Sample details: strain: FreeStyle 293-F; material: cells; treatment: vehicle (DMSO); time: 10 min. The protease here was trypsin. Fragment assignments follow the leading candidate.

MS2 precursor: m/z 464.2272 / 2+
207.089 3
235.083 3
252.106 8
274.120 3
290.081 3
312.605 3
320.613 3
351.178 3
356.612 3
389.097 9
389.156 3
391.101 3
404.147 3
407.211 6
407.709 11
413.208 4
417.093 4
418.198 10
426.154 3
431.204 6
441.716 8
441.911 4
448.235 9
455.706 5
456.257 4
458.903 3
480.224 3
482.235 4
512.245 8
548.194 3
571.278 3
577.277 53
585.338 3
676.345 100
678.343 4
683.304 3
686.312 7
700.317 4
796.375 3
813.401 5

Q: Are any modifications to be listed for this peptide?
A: Yes. Modification entry: carbamidomethylation on the N-terminus and carbamidomethylation on C5.

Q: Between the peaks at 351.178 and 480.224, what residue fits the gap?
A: They sit 129.046 apart, and that matches glutamate (E) (residue mass 129.043).

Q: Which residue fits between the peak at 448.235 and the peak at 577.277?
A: For a gap of 129.042, the match is glutamate (E), with residue mass 129.043.

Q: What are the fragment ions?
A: 676.345 = y5+; 577.277 = y4+; 448.235 = y3+; 252.106 = b2+; 407.211 = y6++; 431.204 = y3-NH3+; 455.706 = p-NH3++; 813.401 = y6+; 290.081 = int EC[Carbamidomethyl]; 480.224 = b4+; 274.120 = int C[Carbamidomethyl]L; 351.178 = b3+; 796.375 = y6-NH3+

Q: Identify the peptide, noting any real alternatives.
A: [Carbamidomethyl]-GHVEC[Carbamidomethyl]LR (85%)

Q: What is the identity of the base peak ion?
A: You are looking at y5+ at m/z 676.345, which corresponds to the last 5 residues (VECLR), charge 1+.

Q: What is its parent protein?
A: Ankycorbin (RAI14, Q9P0K7), residues 64 to 70.

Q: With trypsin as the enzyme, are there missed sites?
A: Missed sites: 0.